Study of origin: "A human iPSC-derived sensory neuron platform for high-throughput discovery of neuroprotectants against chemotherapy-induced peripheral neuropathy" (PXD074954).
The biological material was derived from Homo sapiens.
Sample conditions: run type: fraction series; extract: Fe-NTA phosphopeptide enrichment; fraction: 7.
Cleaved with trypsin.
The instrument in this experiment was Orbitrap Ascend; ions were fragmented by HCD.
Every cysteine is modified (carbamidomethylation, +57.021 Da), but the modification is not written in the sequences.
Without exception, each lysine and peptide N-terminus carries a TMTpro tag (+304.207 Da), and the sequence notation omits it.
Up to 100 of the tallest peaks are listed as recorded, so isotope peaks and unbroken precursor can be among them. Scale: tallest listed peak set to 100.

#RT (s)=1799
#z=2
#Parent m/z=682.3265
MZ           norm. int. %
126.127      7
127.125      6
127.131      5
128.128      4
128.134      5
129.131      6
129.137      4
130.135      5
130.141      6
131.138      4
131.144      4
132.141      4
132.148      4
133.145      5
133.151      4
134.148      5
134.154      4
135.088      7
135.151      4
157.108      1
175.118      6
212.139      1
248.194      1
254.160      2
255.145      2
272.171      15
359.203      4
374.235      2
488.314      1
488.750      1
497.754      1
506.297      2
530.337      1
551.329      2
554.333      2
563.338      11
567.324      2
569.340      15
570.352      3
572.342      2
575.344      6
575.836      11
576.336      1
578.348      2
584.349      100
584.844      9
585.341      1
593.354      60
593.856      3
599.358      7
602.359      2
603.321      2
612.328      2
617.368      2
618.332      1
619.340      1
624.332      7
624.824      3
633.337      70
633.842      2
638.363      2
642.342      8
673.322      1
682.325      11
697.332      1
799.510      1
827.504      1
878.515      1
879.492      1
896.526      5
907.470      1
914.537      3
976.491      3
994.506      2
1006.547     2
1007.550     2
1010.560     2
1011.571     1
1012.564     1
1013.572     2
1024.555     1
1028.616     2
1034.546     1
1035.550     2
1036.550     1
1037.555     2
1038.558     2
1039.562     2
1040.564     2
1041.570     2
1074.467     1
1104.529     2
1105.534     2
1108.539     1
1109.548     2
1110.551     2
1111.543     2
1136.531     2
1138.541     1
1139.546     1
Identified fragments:
175.118,y1
272.171,y2
359.203,y3
569.340,y5
157.108,y1-H2O
254.160,y2-H2O
255.145,y2-NH3
551.329,y5-H2O
638.363,y6-H3PO4
530.337,b2-H3PO4
697.332,b3-H3PO4
907.470,b5-H3PO4
994.506,b6-H3PO4
1074.467,b6-H2O
497.754,b6-H3PO4^2+
633.337,parent-H3PO4^2+
673.322,parent-H2O^2+
682.325,parent^2+
126.127,tag reporter
127.125,tag reporter
127.131,tag reporter
128.128,tag reporter
128.134,tag reporter
129.131,tag reporter
129.137,tag reporter
130.135,tag reporter
130.141,tag reporter
131.138,tag reporter
131.144,tag reporter
132.141,tag reporter
132.148,tag reporter
133.145,tag reporter
133.151,tag reporter
134.148,tag reporter
134.154,tag reporter
135.151,tag reporter
633.842,parent-H3PO4^2+ isotope
Sequences that fit:
1. S[Phospho]RS[Phospho]PLSPR: 99%
Modified residues: phosphorylation on S1 and phosphorylation on S3
Precursor error: +0.1 ppm
Source protein: Non-structural maintenance of chromosomes element 4 homolog A (NSMCE4A, Q9NXX6)
Position in protein: 30-37
Residues the ladder does not order: S1-S3, P4-L5